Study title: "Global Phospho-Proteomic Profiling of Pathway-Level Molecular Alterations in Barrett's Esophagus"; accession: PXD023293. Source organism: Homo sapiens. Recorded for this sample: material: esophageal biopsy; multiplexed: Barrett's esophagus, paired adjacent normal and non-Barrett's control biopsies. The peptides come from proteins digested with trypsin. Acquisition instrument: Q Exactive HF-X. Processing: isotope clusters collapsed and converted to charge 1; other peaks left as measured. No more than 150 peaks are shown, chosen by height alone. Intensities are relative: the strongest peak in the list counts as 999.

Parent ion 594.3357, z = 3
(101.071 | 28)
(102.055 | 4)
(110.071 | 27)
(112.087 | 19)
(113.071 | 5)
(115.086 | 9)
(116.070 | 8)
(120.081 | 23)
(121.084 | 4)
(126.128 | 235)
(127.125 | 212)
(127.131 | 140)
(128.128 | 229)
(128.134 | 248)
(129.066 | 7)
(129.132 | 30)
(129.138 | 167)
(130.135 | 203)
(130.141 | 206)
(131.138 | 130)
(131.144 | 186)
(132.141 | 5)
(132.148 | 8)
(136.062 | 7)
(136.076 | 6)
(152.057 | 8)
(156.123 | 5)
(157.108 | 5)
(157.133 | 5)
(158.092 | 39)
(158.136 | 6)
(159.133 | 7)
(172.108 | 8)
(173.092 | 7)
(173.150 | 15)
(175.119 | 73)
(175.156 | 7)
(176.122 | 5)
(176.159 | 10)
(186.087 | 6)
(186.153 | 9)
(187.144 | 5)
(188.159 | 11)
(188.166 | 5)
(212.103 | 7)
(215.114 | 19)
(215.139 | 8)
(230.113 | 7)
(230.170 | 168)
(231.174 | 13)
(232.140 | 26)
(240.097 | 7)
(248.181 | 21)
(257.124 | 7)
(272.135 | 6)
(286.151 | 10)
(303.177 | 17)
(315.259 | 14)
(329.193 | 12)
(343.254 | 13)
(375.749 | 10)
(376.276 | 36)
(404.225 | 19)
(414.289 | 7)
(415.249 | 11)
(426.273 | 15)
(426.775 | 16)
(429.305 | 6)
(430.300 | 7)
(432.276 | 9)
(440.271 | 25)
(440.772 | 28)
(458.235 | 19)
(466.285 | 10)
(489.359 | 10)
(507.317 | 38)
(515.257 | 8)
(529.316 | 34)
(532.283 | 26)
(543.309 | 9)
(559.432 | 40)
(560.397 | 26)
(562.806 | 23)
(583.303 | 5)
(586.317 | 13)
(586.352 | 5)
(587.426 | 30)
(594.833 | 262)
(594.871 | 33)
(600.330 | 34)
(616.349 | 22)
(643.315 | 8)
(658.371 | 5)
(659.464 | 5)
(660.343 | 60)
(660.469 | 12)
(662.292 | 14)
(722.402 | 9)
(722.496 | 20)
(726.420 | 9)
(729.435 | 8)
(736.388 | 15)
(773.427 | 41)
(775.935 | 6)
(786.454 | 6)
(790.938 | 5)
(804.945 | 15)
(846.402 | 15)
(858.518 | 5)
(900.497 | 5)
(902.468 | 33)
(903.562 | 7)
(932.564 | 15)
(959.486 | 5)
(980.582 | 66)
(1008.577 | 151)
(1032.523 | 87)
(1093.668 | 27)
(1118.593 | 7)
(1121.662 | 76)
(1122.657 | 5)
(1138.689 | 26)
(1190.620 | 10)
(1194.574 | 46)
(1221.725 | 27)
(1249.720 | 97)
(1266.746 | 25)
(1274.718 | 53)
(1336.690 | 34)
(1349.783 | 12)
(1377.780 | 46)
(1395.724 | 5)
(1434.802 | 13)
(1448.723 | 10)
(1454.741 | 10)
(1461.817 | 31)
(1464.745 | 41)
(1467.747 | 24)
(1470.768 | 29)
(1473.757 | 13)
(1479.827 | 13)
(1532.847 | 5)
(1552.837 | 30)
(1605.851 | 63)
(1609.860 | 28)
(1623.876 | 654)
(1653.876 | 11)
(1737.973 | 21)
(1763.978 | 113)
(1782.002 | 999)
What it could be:
1. [TMT6plex]-K[TMT6plex]YEELQQTAGR (very high, 99%)
Mods: a TMT 6/10/11-plex tag on the N-terminus and a TMT 6/10/11-plex tag on K1
Chemical formula: C72[13C]8H131N19[15N]2O24
Mass error: -1.8 ppm
Intensity explained: 49%
Backbone bonds with an ion: 10 of 10
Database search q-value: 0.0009
Taxon: Homo sapiens
Specificity: one end was not made by the enzyme
Order taken from the database: none
Labelled peaks:
175.119 → y1
232.140 → y2
303.177 → y3
404.225 → y4
532.283 → y5
660.343 → y6
773.427 → y7
902.468 → y8
1194.574 → y10
587.426 → b1
375.749 → b2++
440.271 → b3++
1008.577 → b4
1121.662 → b5
1249.720 → b6
1377.780 → b7
157.108 → y1-H2O
158.092 → y1-NH3
215.114 → y2-NH3
286.151 → y3-NH3
515.257 → y5-NH3
643.315 → y6-NH3
1532.847 → b9-NH3
559.432 → a1
722.496 → a2
980.582 → a4
1093.668 → a5
1221.725 → a6
1349.783 → a7
212.103 → TAG-H2O internal
230.113 → TAG internal
101.071 → Q immonium
102.055 → E immonium
112.087 → R-NH3 immonium
136.076 → Y immonium
230.170 → cleaved tag
126.128 → reporter ion
127.125 → reporter ion
127.131 → reporter ion
128.128 → reporter ion
128.134 → reporter ion
129.132 → reporter ion
129.138 → reporter ion
130.135 → reporter ion
130.141 → reporter ion
131.138 → reporter ion
131.144 → reporter ion
132.141 → reporter ion iso1
132.148 → reporter ion iso1
176.122 → y1 iso1
231.174 → cleaved tag iso1
440.772 → b3++ iso1
1122.657 → b5 iso1